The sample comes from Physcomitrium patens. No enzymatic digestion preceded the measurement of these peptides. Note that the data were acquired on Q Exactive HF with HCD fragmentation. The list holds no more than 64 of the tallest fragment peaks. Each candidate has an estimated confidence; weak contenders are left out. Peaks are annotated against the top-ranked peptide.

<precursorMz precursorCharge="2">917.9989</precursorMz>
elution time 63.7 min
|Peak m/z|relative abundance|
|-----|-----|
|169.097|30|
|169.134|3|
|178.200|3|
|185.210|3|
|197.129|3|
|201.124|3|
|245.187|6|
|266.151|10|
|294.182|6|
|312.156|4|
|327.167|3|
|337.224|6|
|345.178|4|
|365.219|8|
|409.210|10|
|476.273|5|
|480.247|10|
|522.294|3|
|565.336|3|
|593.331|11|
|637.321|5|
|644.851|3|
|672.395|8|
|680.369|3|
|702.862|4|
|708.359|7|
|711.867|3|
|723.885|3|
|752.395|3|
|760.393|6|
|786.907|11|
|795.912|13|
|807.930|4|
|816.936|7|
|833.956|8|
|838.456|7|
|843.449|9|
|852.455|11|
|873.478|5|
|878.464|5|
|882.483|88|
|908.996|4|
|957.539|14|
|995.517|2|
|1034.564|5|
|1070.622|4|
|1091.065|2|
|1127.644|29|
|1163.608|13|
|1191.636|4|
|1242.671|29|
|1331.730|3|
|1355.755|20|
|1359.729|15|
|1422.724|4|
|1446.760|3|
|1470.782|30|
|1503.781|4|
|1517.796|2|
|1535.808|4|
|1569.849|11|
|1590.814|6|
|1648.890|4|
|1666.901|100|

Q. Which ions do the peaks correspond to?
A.
y2	245.187
y5	476.273
y7	672.395
y9	957.539
y10	1070.622
y11	1127.644
y12	1242.671
y13	1355.755
y14	1470.782
y15	1569.849
y16	1666.901
y16++	833.956
y17++	882.483
b2	169.097
b3	266.151
b4	365.219
b5	480.247
b6	593.331
b7	708.359
b9	878.464
b10	1034.564
b11	1163.608
b13	1359.729
b13++	680.369
b14	1446.760
b14++	723.885
b15	1503.781
b15++	752.395
b16	1590.814
b16++	795.912
b17++	852.455
y16-H2O	1648.890
y17-H2O++	873.478
b16-H2O++	786.907
b17-H2O++	843.449
a4	337.224
a6	565.336
a13	1331.730
precursor-H2O++	908.996
internal-PV-CO	169.134
internal-PV	197.129
internal-SL	201.124
internal-PPV	294.182
internal-PVD	312.156
internal-SGSL	345.178
internal-PPVD	409.210
internal-PPVDI	522.294
internal-PPVDID	637.321

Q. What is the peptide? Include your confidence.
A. APPVDIDGIREPVSGSLL - near certain, 99%

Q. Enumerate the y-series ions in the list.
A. y2, y5, y7, y9, y10, y11, y12, y13, y14, y15, y16 and y17.